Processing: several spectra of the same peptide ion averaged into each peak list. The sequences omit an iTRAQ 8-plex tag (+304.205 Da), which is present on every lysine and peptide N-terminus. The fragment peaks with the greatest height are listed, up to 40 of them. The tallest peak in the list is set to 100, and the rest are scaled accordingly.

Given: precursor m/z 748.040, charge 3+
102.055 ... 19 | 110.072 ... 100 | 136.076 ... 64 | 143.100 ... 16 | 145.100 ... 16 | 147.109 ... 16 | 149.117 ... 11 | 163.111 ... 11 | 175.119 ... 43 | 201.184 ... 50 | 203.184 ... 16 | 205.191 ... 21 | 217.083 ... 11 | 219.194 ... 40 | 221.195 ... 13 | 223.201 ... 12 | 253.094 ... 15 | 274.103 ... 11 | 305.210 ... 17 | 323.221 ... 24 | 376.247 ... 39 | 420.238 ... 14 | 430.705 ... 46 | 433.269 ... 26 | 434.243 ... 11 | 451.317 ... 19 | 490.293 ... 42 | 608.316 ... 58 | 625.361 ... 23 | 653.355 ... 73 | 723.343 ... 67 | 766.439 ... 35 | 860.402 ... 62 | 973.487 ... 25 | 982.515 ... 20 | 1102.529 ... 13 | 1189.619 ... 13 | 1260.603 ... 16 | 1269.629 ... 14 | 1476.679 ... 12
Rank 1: AGGYLTDGTELHDTNFAR (prob. 99%)
Modified residues: only the fixed ones
Formula: C90[13C]7H148N27[15N]O33
Monoisotopic mass: 2241.0969 Da
Protein: Pyruvate dehydrogenase [ubiquinone] (poxB, P07003)
Position in protein: 472-489
Taxon: Escherichia coli
Order not fixed by the main ion series: T6-D7, G8-T9, T14-A17
Annotation: immonium E (102.055), immonium H (110.072), immonium Y (136.076), y1 (175.119), int. TD (217.083), int. HD (253.094), int. TDG (274.103), intact tag (305.210), b1 (376.247), y7 2+ (430.705), b2 (433.269), b3 (490.293), y5 (608.316), a4 (625.361), b4 (653.355), y6 (723.343), b5 (766.439), y7 (860.402), y8 (973.487), b7 (982.515), y9 (1102.529), y11 (1260.603), b10 (1269.629), y13 (1476.679)

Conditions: Species of origin: Escherichia coli. Fragmentation | HCD.